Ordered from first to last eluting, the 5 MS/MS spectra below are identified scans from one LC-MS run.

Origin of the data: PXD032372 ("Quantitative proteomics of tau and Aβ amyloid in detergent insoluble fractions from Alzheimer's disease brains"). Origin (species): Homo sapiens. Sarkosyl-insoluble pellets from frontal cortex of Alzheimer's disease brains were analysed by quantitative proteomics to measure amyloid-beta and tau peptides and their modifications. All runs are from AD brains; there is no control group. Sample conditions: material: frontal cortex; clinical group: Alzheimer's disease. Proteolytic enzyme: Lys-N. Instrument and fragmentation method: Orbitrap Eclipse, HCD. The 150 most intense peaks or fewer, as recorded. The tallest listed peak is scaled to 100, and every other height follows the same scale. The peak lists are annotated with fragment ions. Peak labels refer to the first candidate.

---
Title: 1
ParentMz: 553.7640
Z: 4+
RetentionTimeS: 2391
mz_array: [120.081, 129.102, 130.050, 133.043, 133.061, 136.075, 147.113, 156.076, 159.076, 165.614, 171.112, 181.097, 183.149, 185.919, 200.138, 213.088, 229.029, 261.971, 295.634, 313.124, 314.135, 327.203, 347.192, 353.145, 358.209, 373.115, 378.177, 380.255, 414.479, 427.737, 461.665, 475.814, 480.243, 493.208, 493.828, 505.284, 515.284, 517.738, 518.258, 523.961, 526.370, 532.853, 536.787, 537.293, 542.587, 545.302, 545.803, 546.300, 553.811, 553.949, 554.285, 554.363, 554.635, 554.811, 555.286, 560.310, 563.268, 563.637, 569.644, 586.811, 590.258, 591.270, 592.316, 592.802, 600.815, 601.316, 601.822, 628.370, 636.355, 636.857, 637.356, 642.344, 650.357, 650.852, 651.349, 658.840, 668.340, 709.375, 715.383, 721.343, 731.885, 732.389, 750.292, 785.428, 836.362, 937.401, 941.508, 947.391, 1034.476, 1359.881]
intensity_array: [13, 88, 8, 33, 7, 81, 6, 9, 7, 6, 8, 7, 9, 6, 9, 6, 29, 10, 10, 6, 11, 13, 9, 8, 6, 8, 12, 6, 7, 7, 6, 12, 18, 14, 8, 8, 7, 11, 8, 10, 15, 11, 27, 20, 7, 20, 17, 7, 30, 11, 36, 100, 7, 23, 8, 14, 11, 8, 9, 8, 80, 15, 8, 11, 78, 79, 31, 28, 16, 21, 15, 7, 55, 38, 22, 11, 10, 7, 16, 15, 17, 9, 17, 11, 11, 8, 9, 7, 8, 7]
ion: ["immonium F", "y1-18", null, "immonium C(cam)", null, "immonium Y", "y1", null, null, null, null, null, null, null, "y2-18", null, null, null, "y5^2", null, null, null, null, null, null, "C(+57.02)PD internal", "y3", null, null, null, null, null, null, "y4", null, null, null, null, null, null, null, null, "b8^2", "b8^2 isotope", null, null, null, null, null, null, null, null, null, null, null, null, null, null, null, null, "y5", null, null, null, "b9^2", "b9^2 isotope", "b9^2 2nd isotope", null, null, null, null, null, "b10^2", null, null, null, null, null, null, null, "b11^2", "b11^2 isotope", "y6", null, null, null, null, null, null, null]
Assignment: KRFVFHQEQVYC(+57.02)PDC(+57.02)AK - near certain, 99%
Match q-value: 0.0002

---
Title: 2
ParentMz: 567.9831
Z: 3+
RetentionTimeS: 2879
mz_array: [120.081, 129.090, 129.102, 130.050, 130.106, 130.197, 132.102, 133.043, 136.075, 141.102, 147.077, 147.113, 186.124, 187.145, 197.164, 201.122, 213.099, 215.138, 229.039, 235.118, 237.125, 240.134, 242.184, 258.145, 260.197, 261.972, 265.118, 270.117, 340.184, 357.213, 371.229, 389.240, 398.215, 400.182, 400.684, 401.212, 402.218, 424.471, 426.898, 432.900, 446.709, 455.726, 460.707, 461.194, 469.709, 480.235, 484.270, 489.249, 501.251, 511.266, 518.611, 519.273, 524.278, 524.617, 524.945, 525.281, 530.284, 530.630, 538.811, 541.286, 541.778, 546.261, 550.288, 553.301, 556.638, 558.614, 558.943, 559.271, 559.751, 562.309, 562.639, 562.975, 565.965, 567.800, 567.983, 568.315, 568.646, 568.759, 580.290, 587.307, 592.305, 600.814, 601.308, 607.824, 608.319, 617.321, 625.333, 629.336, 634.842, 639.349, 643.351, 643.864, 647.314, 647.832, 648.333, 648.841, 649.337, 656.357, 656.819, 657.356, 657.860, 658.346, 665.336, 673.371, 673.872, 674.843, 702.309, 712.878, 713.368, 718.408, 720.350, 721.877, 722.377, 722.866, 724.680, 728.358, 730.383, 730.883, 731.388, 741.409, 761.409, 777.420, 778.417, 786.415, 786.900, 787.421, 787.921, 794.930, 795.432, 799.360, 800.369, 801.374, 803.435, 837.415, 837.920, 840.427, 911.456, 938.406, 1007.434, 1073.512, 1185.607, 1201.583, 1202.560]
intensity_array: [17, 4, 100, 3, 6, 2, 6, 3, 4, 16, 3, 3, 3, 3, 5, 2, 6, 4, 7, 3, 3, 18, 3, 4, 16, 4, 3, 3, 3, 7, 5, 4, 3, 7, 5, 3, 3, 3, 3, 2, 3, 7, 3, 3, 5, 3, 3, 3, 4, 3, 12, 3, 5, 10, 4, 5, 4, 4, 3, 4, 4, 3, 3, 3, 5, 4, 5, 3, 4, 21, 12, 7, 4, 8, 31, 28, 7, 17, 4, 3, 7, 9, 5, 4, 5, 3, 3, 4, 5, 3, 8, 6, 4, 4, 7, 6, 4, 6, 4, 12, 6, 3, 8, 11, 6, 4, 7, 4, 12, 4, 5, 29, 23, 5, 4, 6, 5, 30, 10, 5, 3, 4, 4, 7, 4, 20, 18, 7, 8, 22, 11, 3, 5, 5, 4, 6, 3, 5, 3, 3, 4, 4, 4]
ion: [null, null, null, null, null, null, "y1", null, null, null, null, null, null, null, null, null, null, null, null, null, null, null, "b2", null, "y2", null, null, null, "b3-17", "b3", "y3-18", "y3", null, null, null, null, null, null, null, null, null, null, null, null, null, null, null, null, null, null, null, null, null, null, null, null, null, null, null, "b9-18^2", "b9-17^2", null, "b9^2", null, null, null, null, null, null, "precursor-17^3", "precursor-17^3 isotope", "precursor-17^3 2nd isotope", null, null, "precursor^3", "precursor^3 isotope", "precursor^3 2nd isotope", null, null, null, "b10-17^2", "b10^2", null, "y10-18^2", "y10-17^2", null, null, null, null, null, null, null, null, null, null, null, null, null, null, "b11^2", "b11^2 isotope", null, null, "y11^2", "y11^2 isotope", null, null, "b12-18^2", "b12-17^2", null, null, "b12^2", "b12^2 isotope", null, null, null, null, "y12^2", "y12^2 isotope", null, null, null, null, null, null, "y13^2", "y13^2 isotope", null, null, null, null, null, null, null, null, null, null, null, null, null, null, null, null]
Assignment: KLDLRDDKDTIEKL - near certain, 99%
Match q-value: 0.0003

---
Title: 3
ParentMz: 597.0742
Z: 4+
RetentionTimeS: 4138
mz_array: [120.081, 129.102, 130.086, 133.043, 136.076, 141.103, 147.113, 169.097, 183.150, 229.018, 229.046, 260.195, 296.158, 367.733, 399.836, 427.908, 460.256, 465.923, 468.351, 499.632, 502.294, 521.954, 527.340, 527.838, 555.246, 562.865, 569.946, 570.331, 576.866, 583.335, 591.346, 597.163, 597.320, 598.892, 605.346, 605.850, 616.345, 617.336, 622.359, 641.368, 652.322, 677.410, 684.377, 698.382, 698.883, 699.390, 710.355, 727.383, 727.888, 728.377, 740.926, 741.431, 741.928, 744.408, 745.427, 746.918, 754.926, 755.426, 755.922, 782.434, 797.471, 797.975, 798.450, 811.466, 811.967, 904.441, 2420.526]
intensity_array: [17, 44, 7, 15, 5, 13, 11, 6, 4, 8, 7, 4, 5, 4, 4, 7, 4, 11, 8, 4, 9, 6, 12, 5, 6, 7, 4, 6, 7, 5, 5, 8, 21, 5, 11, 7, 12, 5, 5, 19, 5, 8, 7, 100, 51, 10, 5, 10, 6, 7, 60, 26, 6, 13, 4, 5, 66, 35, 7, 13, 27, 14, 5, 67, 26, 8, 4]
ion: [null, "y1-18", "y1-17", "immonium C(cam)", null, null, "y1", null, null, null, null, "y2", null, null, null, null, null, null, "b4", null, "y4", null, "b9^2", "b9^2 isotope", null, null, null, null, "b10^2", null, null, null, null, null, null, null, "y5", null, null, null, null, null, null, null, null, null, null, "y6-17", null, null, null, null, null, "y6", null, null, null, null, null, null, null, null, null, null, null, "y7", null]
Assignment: KLLIQKLTDVAEEC(+57.02)QNNQLK - very likely, 90%
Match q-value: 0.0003; Taxon: Homo sapiens

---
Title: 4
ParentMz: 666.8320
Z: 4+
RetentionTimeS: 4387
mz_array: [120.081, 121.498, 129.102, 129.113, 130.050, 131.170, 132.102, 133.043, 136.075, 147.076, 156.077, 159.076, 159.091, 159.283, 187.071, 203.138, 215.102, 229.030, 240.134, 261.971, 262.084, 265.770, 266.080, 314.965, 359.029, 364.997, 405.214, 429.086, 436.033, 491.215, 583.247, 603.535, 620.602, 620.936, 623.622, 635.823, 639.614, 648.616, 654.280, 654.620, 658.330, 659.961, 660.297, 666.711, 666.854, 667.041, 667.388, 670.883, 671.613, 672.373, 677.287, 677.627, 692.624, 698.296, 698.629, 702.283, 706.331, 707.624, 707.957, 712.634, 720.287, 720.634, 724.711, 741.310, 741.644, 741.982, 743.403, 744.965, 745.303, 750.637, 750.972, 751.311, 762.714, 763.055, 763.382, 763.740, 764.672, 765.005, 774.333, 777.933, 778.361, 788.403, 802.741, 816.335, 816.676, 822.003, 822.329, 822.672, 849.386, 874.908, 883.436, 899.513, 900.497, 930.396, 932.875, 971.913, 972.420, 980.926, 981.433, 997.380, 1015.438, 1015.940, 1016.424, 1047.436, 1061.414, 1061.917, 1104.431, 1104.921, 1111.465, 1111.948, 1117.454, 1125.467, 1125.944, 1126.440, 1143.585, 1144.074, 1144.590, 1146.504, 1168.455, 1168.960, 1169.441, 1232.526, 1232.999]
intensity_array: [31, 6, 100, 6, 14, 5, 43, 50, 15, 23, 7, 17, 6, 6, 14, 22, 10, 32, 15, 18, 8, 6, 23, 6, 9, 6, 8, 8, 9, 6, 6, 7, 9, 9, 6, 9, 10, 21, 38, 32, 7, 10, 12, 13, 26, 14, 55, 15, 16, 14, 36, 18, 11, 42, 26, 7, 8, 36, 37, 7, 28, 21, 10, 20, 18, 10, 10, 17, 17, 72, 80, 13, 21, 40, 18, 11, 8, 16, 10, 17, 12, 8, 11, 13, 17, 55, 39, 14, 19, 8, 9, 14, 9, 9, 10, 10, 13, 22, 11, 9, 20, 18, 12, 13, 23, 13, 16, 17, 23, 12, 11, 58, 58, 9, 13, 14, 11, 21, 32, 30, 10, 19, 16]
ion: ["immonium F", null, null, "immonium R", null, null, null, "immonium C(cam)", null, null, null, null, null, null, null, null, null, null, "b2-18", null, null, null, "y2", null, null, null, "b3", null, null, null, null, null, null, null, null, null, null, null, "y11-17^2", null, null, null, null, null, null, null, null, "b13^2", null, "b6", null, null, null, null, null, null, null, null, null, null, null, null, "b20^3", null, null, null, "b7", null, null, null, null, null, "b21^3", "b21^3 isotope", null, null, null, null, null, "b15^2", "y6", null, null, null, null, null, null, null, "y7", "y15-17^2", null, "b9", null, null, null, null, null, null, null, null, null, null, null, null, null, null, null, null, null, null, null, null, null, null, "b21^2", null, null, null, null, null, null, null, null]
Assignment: KEFPGLAGVKIAEVDC(+57.02)TAERNIC(+57.02)S - very likely, 90%
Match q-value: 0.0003; Taxon: Homo sapiens

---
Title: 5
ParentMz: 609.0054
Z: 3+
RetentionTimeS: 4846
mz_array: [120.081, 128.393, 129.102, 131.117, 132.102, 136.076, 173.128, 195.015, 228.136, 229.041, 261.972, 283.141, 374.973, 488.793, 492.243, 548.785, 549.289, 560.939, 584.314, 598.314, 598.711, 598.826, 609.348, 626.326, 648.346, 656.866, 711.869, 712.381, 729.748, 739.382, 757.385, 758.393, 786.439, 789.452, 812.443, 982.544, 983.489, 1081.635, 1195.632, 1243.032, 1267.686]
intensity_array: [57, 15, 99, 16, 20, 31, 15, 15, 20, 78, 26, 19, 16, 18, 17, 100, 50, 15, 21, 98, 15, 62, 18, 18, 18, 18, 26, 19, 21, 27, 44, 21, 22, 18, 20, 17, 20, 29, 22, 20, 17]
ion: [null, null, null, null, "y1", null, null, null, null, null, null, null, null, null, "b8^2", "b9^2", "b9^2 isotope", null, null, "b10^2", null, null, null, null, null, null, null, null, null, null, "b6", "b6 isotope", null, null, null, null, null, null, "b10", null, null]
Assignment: KRDIEDPEIVVQATVL - very likely, 90%
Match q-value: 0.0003; Taxon: Homo sapiens